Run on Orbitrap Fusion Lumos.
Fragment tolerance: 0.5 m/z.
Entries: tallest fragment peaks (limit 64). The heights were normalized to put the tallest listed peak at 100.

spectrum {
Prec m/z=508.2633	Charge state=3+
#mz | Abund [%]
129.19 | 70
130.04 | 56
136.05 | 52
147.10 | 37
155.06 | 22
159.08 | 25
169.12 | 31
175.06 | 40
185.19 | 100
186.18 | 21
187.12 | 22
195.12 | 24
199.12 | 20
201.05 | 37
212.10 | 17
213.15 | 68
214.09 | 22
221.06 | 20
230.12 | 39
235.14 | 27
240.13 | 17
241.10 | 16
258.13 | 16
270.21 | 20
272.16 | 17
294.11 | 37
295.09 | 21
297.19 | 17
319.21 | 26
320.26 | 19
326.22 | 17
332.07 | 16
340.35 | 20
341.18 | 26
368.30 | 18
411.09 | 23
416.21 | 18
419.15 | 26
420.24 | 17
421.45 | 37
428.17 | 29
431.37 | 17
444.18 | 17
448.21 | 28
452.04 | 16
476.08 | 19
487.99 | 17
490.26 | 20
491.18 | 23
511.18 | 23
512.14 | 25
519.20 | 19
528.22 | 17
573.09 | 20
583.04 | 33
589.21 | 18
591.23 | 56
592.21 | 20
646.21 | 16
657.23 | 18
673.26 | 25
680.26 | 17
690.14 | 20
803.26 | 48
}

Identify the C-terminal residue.
Lysine, symbol K.

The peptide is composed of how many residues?
Its length is 13 residues.

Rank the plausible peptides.
KLWTQEGPAAFM[Oxidation]K (0.99)

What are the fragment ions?
y1 at 147.10 | y2 at 294.11 | y5 at 583.04 | b3 at 428.17 | imm(W) at 159.08 | y4 at 512.14 | y3++ at 221.06 | b5 at 657.23 | y6 at 680.26

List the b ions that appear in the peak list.
b3 and b5.

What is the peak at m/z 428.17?
Ion b3 is the peak at m/z 428.17: the first 3 residues (KLW), charge 1+.

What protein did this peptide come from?
Mitochondrial glutamate carrier 2 (Slc25a18, Q9DB41), residues 275 to 287.

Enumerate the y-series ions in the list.
y1, y2, y3, y4, y5 and y6.